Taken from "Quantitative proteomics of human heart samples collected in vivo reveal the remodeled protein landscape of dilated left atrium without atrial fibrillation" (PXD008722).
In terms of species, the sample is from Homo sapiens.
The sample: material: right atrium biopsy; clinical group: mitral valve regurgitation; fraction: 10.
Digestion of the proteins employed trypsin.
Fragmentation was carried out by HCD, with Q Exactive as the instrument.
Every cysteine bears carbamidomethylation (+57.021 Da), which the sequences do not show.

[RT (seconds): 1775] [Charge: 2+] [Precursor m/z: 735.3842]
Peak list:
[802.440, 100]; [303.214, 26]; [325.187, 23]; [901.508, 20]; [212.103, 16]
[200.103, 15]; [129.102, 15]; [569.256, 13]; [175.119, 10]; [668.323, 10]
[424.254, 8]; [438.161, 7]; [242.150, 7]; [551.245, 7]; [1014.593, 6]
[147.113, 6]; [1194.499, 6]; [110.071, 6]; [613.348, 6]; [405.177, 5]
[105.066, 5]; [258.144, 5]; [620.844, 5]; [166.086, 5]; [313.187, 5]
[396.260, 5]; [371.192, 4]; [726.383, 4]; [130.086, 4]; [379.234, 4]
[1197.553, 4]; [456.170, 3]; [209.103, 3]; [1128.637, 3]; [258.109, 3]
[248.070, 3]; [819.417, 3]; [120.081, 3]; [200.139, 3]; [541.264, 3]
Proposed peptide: EDPNLVPSISN[Deamidated]KR
Posterior probability: 98%
Modifications: deamidation on N11; Formula: C62H104N18O23; Calculated monoisotopic mass: 1468.7522 Da; Error: +1.1 ppm; Bonds covered: 7 of 12; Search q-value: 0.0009; Protein: Cytochrome c oxidase subunit 5B, mitochondrial (COX5B, P10606); Protein positions: 75-87; Precursor neutral mass: 1468.754 Da; Order not fixed by the main ion series: E1-D2, P7-N11
Peak labels: {"y1": 175.119, "y2": 303.214, "y7": 802.440, "y8": 901.508, "y9": 1014.593, "y10": 1128.637, "y11^2+": 613.348, "b4": 456.170, "b5": 569.256, "b6": 668.323, "b4-H2O": 438.161, "b5-H2O": 551.245, "a5": 541.264, "precursor-H2O^2+": 726.383, "internal PN": 212.103, "internal PNL": 325.187, "internal PNLV": 424.254}